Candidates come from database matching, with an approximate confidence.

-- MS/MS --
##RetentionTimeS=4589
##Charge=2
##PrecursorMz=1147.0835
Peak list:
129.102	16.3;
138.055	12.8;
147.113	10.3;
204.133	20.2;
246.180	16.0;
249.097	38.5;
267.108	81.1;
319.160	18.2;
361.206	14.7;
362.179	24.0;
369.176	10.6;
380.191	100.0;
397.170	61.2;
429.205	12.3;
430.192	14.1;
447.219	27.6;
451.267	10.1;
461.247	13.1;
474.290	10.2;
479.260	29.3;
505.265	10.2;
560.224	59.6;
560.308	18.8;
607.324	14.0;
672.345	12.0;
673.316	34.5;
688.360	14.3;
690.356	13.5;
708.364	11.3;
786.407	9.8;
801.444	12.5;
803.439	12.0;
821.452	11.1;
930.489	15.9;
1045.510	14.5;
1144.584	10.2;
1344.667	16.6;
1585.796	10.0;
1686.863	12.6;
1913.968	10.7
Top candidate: EHLVQTLQAEVDELQIQDGK
Probability correct: 99%
Molecular formula: C98H161N27O36 | Error: -3.2 ppm | Bond coverage: 17 of 19 | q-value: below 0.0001 | Protein match: Golgin subfamily A member 3 (Golga3, P55937) | Residues: 1223-1242 | Organism: Mus musculus | Neutral mass: 2292.152 Da | Residues whose order the peaks leave open: E1-H2, A9-E10
What each peak is: {"380.191": "b3", "267.108": "b2", "249.097": "b2-H2O", "479.260": "b4", "447.219": "y4", "362.179": "b3-H2O", "204.133": "y2", "560.308": "y5", "319.160": "y3", "1344.667": "y12", "129.102": "y1-H2O", "930.489": "y8", "1045.510": "y9", "688.360": "y6", "430.192": "y4-NH3", "607.324": "b5", "690.356": "b6-H2O", "461.247": "b4-H2O", "1686.863": "y15", "801.444": "y7", "429.205": "y4-H2O", "803.439": "b7-H2O", "708.364": "b6", "821.452": "b7", "1913.968": "y17", "147.113": "y1", "1144.584": "y10", "451.267": "a4", "1585.796": "y14"}

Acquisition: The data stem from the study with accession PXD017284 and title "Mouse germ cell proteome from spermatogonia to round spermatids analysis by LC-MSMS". Sample species: Mus musculus. The sample: material: male germ cells; fraction: fraction 1. The enzyme used for digestion was trypsin. Instrument: Q Exactive HF, HCD.